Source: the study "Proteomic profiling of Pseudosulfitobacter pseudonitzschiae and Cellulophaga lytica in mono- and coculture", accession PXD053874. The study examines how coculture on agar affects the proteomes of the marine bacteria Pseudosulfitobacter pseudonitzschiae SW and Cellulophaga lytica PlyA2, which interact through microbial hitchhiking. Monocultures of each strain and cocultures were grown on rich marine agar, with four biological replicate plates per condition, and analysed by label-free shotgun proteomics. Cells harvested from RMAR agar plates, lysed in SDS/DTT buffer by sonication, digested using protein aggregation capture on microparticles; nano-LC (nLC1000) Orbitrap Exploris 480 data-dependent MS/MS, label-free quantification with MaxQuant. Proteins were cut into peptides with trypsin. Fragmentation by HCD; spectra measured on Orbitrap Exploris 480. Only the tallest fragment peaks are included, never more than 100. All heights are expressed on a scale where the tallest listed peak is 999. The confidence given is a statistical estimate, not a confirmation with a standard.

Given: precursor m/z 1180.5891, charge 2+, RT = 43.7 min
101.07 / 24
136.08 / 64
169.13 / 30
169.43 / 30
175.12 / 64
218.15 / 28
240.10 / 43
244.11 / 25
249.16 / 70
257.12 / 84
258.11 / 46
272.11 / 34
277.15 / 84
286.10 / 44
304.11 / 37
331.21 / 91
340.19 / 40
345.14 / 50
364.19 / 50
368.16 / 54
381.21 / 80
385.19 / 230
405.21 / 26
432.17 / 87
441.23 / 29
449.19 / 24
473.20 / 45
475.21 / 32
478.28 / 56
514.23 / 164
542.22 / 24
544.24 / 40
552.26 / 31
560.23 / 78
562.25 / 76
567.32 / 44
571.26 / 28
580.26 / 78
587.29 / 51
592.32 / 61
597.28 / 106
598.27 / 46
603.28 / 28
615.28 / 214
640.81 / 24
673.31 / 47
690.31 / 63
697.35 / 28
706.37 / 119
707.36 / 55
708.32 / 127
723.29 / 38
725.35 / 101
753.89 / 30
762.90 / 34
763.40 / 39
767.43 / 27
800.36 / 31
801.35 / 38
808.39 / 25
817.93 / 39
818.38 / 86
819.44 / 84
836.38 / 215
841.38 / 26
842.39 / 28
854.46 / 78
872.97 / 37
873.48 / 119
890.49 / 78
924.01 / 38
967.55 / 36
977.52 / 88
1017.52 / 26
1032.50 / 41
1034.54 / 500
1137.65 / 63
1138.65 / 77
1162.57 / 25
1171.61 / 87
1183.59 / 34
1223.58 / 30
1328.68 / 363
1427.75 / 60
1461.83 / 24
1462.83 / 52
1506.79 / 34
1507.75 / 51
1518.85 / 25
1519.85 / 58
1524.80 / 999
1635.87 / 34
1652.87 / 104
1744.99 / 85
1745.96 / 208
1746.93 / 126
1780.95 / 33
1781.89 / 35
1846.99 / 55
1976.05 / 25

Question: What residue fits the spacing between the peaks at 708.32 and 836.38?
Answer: The two peaks differ by 128.06; this matches glutamine (Q), residue mass 128.06.

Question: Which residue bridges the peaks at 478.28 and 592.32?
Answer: Here the gap is 114.04, a match for asparagine (N) with its residue mass of 114.04.

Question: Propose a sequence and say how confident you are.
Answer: {"YLSSEQQPVFFGSALNNFGVR": "very strong"}

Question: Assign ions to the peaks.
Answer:
175.12	y1
331.21	y3
478.28	y4
592.32	y5
706.37	y6
819.44	y7
890.49	y8
977.52	y9
1034.54	y10
1328.68	y12
1427.75	y13
1524.80	y14
762.90	y14 2+
1652.87	y15
277.15	b2
364.19	b3
580.26	b5
708.32	b6
836.38	b7
1032.50	b9
1017.52	y10-NH3
1506.79	y14-H2O
1507.75	y14-NH3
817.93	y15-H2O 2+
562.25	b5-H2O
690.31	b6-H2O
818.38	b7-H2O
249.16	a2
552.26	a5
808.39	a7
240.10	int. EQ-H2O
257.12	int. QQ
258.11	int. EQ
286.10	int. SSE-H2O
304.11	int. SSE
345.14	int. SEQ
432.17	int. SSEQ
473.20	int. SEQQ
101.07	imm(Q)
136.08	imm(Y)

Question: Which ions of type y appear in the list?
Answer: y1, y3, y4, y5, y6, y7, y8, y9, y10, y12, y13, y14 and y15.